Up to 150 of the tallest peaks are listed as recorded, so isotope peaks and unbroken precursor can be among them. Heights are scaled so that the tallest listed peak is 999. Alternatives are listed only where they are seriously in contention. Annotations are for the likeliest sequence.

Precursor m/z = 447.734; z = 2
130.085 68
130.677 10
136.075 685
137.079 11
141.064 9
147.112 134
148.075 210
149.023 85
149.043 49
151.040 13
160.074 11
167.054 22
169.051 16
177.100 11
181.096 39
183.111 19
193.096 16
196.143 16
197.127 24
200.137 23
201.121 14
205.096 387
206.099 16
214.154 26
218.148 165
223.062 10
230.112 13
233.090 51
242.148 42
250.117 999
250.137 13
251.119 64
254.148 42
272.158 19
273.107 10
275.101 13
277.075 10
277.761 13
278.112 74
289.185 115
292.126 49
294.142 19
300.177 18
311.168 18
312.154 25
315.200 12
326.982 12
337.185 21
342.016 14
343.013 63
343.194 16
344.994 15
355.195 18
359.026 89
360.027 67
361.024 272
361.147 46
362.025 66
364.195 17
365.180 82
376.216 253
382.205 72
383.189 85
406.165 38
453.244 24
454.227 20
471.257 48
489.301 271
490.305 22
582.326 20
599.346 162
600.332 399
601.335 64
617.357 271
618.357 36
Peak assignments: 147.112: y(1), 218.148: y(2), 289.185: y(3), 376.216: y(4), 489.301: y(5), 205.096: b(1), 292.126: b(2), 406.165: b(3), 130.085: y(1)-NH3, 200.137: y(2)-H2O, 201.121: y(2)-NH3, 272.158: y(3)-NH3, 177.100: a(1), 230.112: int(SAA), 343.194: int(ISAA), 206.099: b(1) isotope, 490.305: y(5) isotope
Proposed sequence: (+57.02)-FSNISAAK [highly likely, 90%]
Theoretical neutral mass: 893.4607 Da; Matched intensity: 26%; Bonds covered: 7 of 7; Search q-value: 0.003; Residues the ladder does not order: none

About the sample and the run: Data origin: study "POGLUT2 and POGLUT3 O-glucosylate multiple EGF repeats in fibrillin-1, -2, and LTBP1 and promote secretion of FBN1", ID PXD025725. Material from Homo sapiens was analysed. Recorded for this sample: strain: HEK293T; material: recombinant protein purified from conditioned medium; genotype: wild type; protein: LTBP1. Protease used: trypsin. Mass spectrometer Q Exactive, fragmentation HCD.